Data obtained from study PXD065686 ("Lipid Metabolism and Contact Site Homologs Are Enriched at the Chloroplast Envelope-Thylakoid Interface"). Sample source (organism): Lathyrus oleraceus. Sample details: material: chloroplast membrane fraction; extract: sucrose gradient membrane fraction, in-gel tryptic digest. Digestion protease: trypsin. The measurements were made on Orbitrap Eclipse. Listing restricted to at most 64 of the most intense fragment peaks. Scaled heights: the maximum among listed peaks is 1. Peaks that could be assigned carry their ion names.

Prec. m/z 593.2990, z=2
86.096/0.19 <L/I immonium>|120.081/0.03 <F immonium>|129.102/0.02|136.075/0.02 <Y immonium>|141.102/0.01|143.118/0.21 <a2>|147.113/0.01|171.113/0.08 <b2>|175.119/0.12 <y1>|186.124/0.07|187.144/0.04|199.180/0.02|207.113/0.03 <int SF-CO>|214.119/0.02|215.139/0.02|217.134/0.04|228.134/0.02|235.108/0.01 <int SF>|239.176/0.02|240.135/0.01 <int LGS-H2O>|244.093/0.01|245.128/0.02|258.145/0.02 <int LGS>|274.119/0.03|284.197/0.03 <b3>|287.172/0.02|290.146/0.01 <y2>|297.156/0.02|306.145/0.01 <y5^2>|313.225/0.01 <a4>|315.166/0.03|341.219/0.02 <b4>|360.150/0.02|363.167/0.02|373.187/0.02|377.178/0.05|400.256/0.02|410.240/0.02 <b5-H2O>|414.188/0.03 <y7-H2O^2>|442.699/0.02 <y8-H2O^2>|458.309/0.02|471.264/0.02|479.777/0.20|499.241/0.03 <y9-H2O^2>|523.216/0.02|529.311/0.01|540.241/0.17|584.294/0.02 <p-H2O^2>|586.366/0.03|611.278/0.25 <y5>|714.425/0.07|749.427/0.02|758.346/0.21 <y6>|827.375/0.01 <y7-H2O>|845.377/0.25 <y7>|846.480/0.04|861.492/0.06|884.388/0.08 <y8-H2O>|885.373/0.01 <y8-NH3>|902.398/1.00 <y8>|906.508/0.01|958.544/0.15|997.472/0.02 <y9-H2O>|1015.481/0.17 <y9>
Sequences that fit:
#1 AVLGSFYGTDR: moderate, 65%
#2 ALVGSFYGTDR: very low, 10%
#3 something unlisted: very low, 25%
The peaks leave doubt about the order of one residue pair.
Probable co-eluting peptide: AGVPFQQGLIR (2+, m/z 593.34): b3 228.13, y4 458.31, y5 586.37, y6 714.43, y7 861.49, y8 958.54